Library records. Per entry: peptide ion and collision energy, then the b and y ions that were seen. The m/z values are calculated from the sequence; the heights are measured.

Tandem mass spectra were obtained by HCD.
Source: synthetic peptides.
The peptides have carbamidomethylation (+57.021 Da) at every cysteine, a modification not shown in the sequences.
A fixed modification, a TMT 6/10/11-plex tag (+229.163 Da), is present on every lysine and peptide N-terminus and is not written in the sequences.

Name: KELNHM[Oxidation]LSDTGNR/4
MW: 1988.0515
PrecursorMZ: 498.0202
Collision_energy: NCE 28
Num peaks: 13
360.89 40 b5 3+
409.90 100 b6 3+
447.23 27 y4
447.60 33 b7 3+
455.21 13 y8 2+
472.30 40 b4 2+
476.61 20 b8 3+
514.95 20 b9 3+
540.83 67 b5 2+
562.26 20 y5
614.35 7 b6 2+
649.29 47 y6
762.37 33 y7

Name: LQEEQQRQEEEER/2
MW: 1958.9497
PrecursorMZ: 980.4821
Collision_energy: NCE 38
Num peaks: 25
175.12 93 y1
304.16 100 y2
343.25 42 b1
433.20 30 y3
471.31 33 b2
562.25 33 y4
571.31 5 b7 2+
600.36 35 b3
616.29 12 y9 2+
680.81 21 y10 2+
691.29 12 y5
699.86 7 b9 2+
729.40 35 b4
745.33 5 y11 2+
764.38 9 b10 2+
819.35 21 y6
828.90 19 b11 2+
857.46 19 b5
893.43 35 b12 2+
985.52 16 b6
1141.62 12 b7
1398.72 7 b9
1527.76 7 b10
1656.80 9 b11
1785.85 5 b12

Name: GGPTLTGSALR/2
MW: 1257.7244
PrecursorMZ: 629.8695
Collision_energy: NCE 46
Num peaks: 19
175.12 100 y1
287.19 24 b1
288.20 11 y2
344.21 33 b2
359.24 6 y3
441.27 4 b3
446.27 4 y4
503.29 12 y5
542.31 71 b4
604.34 11 y6
655.40 42 b5
717.43 7 y7
756.45 12 b6
813.47 17 b7
818.47 5 y8
900.50 21 b8
915.53 5 y9
971.54 5 b9
972.55 6 y10

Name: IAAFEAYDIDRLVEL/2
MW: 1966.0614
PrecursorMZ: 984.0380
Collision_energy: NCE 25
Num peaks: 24
343.25 60 b1
414.29 30 b2
485.33 39 b3
629.40 55 y5
632.40 21 b4
744.43 4 y6
747.89 23 b11 2+
761.44 30 b5
804.44 15 b12 2+
832.48 17 b6
853.97 80 b13 2+
857.51 60 y7
918.49 100 b14 2+
972.54 12 y8
995.54 12 b7
1110.57 43 b8
1135.60 7 y9
1206.64 20 y10
1223.65 3 b9
1335.68 9 y11
1338.68 24 b10
1482.75 10 y12
1553.78 9 y13
1624.82 19 y14